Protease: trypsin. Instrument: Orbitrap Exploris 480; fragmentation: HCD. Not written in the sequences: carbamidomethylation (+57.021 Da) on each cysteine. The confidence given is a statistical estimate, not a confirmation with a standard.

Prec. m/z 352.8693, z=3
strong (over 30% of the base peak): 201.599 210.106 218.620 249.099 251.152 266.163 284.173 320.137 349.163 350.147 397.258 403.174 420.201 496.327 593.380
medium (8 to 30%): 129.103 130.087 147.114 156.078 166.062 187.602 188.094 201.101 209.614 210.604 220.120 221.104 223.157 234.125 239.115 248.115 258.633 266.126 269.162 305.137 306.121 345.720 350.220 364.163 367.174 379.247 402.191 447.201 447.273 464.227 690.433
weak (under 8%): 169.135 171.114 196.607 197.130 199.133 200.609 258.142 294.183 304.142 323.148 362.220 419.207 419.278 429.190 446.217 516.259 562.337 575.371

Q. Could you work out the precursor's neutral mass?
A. 1055.586 Da, calculated as (m/z − 1.00728) × 3.

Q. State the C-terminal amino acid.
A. Lysine, i.e. K.

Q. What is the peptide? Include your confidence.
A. QHTPPVLHK, 99%

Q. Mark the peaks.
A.
  129.103 y1-H2O+
  130.087 y1-NH3+
  147.114 y1+
  199.133 y3++
  248.115 b2-H2O+
  249.099 b2-NH3+
  266.126 b2+
  266.163 y2-H2O+
  284.173 y2+
  294.183 internal-PPV
  345.720 y6++
  349.163 b3-H2O+
  350.147 b3-NH3+
  350.220 internal-VLH
  367.174 b3+
  379.247 y3-H2O+
  397.258 y3+
  446.217 b4-H2O+
  447.201 b4-NH3+
  447.273 internal-PVLH
  464.227 b4+
  496.327 y4+
  593.380 y5+
  690.433 y6+

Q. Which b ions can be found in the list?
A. b2, b3 and b4.

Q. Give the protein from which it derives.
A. Ataxin-2-like protein (LOC113495904, A0A7E5VQT9), residues 494 to 502.

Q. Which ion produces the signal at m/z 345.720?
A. What appears at m/z 345.720 is y6++, namely the last 6 residues (PPVLHK), charge 2+.